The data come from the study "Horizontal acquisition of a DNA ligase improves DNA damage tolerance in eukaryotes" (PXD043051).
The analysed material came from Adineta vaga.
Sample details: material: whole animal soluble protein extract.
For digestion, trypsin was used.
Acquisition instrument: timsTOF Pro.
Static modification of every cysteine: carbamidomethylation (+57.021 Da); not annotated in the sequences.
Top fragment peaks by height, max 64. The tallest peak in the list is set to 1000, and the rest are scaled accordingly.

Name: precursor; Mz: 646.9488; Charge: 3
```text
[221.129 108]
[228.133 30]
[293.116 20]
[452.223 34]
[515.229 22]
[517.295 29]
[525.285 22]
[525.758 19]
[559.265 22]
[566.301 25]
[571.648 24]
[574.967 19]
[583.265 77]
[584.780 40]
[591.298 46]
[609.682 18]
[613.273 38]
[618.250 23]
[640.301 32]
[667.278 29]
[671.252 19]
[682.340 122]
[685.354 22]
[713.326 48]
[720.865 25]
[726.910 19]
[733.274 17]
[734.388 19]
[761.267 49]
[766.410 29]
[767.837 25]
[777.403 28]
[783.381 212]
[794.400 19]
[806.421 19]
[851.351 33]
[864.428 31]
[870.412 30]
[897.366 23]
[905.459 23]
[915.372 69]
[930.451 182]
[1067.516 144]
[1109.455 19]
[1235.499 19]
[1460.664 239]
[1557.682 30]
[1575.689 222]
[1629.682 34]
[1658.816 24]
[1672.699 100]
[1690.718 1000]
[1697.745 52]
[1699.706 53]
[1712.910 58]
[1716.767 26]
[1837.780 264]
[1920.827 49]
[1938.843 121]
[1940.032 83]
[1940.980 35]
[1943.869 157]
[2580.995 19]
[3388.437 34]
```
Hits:
* TFDDYETHFTVMNYR: 99%
Matched intensity: 66%
Bond coverage: 11 of 14
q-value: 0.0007
Explained peaks: 452.223 = y3 | 583.265 = y4 | 682.340 = y5 | 783.381 = y6 | 930.451 = y7 | 1067.516 = y8 | 584.780 = y9^2 | 1460.664 = y11 | 1575.689 = y12 | 1690.718 = y13 | 1837.780 = y14 | 640.301 = y10-18^2 | 1557.682 = y12-18 | 1672.699 = y13-18 | 221.129 = a2 | 1938.843 = precursor | 293.116 = YE internal | 515.229 = ETHF internal